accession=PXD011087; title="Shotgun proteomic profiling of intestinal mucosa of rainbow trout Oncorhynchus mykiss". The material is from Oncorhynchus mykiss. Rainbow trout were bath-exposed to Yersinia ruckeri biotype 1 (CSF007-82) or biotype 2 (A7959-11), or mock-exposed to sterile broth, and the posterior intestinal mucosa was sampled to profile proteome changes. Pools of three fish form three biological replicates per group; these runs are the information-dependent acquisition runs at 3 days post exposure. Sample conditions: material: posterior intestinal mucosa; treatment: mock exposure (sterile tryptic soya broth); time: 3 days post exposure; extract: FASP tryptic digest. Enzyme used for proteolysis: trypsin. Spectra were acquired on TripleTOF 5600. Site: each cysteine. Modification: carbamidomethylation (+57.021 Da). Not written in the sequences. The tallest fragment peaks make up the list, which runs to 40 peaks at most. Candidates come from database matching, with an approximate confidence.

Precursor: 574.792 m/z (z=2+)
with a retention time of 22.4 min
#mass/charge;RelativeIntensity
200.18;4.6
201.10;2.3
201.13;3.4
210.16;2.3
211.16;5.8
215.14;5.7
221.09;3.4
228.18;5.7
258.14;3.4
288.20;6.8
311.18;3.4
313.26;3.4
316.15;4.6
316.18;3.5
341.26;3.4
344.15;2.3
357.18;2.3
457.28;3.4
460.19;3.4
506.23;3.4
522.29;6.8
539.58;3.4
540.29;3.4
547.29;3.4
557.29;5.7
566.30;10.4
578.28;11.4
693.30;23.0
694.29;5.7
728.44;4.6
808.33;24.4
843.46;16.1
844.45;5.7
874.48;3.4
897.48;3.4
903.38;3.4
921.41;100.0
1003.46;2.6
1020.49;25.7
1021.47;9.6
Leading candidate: KVIDDTNMGR, 99%
Modified residues: none | Formula: C46H81N15O17S | Theoretical neutral mass: 1147.5656 Da | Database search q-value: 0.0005
Ion assignments: 200.18 a2, 210.16 b2-H2O, 313.26 a3, 341.26 b3, 344.15 internal IDD, 460.19 y4-NH3, 578.28 y5, 693.30 y6, 808.33 y7, 921.41 y8, 1003.46 y9-NH3, 1020.49 y9